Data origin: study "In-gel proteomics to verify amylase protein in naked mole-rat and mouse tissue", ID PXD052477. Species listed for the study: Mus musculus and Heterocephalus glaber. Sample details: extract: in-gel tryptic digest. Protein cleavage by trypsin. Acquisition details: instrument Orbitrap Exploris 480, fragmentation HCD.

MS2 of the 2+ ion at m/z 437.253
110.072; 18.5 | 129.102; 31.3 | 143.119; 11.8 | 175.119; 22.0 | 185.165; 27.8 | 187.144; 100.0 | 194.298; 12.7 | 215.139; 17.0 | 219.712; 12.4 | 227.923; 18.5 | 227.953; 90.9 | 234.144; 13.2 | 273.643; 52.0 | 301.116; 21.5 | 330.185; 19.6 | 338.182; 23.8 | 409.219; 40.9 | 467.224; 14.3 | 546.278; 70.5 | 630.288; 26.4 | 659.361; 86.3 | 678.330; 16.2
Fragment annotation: 187.14 a2, 659.36 y5, 546.28 y4, 273.64 y4++, 409.22 y3, 338.18 y2, 175.12 y1, 330.19 y5++, 110.07 Imm-H, 215.14 b2
Sequence: TIIHAYR (70%) or TILHAYR (25%)
Measured neutral mass: 872.491 Da